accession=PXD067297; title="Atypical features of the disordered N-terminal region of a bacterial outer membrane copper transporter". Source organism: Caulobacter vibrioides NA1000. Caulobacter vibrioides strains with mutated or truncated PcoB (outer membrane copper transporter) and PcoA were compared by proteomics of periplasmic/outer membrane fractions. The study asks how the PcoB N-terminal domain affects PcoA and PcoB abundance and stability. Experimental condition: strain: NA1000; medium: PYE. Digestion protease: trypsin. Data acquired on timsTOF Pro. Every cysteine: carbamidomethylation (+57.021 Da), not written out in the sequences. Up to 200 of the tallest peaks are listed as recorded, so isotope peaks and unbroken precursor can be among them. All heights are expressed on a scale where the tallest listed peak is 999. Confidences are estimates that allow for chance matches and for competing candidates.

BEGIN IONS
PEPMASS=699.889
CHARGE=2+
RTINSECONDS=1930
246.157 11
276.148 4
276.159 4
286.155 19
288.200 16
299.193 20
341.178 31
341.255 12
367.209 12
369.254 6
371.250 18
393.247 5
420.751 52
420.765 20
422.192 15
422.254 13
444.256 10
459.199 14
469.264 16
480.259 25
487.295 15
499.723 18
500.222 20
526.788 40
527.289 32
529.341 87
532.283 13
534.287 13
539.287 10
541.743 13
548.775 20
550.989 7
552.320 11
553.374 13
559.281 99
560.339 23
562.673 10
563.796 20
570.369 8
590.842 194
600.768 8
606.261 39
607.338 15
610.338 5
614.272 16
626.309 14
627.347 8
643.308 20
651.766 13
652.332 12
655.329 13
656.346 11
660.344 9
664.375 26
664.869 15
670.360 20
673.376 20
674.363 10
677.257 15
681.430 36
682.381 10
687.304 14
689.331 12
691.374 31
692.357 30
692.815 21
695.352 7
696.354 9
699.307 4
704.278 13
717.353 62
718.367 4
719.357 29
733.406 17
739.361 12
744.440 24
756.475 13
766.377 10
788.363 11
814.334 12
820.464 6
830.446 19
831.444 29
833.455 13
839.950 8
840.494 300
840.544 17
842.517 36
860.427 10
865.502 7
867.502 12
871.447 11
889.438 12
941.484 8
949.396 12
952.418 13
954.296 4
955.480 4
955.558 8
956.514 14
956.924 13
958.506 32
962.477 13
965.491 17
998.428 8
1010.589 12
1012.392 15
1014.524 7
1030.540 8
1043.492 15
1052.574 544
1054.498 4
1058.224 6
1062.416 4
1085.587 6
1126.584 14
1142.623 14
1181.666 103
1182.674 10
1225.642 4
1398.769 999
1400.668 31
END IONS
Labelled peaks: 288.200 -> y2 +IR, 529.341 -> y5 +AGL, 840.494 -> y8 +PVD, 420.751 -> y8++, 1052.574 -> y10 +PD, 526.788 -> y10++, 590.842 -> y11++ +K, 664.375 -> y12++ +F, 444.256 -> b4, 559.281 -> b5 +D, 656.346 -> b6 +P, 941.484 -> b9 +VDA, 627.347 -> y6-NH3, 469.264 -> y9-H2O++, 691.374 -> precursor-NH3++, 1398.769 -> precursor, 527.289 -> y10++ iso1
Ranked matches:
* AFKPDPVDAGLIR (prob. 0.99)
Modified residues: none
Elemental formula: C64H103N17O18
Theoretical neutral mass: 1397.7667 Da
Bonds covered: 9 of 12
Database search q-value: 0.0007
Species: Caulobacter vibrioides
Stretches of unproven order: V7-D8, G10-L11, I12-R13